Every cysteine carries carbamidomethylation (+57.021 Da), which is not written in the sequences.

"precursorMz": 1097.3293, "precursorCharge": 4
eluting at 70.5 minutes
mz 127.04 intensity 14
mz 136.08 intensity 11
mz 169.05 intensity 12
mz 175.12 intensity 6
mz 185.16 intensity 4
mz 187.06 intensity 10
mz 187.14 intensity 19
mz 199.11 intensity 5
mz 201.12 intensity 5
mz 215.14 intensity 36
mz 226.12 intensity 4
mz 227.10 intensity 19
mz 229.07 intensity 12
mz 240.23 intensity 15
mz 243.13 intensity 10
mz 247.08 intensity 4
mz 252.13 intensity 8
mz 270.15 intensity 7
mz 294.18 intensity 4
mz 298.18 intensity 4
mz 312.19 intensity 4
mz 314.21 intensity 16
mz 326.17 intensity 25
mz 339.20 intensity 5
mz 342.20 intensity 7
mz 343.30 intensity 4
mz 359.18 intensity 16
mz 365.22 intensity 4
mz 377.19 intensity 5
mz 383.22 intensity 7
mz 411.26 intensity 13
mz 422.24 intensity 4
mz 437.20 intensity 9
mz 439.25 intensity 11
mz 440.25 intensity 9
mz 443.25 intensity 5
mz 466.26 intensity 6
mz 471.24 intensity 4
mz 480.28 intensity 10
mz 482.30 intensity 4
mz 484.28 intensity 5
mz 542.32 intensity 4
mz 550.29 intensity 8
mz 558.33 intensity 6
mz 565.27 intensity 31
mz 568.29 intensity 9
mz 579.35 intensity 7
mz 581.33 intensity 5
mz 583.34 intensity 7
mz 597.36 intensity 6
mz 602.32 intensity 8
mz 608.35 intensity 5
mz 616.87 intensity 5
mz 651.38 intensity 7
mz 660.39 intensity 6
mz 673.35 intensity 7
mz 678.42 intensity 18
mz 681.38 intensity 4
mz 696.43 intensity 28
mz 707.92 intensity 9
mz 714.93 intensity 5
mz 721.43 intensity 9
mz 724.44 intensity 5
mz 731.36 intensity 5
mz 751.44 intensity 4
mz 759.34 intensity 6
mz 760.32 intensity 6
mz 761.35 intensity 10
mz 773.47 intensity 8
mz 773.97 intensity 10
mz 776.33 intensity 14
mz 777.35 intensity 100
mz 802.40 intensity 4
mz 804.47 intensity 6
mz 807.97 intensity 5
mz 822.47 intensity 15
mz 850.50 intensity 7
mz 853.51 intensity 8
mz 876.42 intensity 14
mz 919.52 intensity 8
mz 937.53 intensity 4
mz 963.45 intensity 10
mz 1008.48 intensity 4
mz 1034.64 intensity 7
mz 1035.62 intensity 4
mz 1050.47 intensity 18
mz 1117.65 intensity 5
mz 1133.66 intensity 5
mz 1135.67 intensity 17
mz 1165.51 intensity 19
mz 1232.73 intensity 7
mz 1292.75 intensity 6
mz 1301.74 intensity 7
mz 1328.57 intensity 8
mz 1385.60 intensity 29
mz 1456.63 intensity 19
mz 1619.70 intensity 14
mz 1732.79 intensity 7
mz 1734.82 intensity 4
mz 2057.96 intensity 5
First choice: TIVPATLPQLTPTLVSLLEVIEPEVLYAGYDSSVPDSTW[+15.9949]R (90%)
Molecular formula: C201H317N45O64
Intensity explained: 65%
Observed mass: 4385.288 Da
Stretches of unproven order: T1-I2, P8-L10, T13-E22, P23-V25, P35-D36, S37-T38
Peak identities: 136.08 (Y immonium), 175.12 (y1), 187.14 (a2), 199.11 (int. TP), 201.12 (int. SL), 215.14 (b2), 226.12 (int. PQ), 227.10 (int. EP), 243.13 (int. LE), 252.13 (int. PAT-H2O), 270.15 (int. PAT), 294.18 (int. TLP-H2O), 312.19 (int. TLP), 314.21 (b3), 326.17 (int. PEV), 339.20 (int. LPQ), 342.20 (int. LEV), 359.18 (y2-H2O), 377.19 (y2), 411.26 (b4), 439.25 (int. VIEP), 440.25 (int. TLPQ), 443.25 (int. SLLE), 471.24 (int. EVIE), 480.28 (int. PATLP), 482.30 (b5), 565.27 (y4), 583.34 (b6), 602.32 (int. PEVLY), 673.35 (int. PEVLYA), 678.42 (b7-H2O), 696.43 (b7), 759.34 (y6-H2O), 760.32 (y6-NH3), 777.35 (y6), 876.42 (y7), 963.45 (y8), 1034.64 (b10), 1050.47 (y9), 1117.65 (b11-H2O), 1135.67 (b11), 1165.51 (y10), 1232.73 (b12), 1328.57 (y11), 1385.60 (y12), 1456.63 (y13), 1619.70 (y14), 1732.79 (y15), 2057.96 (y18)

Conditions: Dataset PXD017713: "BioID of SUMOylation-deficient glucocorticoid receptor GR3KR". Sample species: Homo sapiens. Conditions of this sample: strain: Flp-In 293 T-REx; material: cells; genotype: BirA*-GR3KR SUMOylation-deficient glucocorticoid receptor (K277,293,703R), tetracycline-inducible; treatment: vehicle (ethanol); time: 6 h; extract: Strep-Tactin biotin pull-down. Enzyme used for proteolysis: trypsin. The measurements used LTQ Orbitrap Elite as the mass spectrometer and HCD for fragmentation.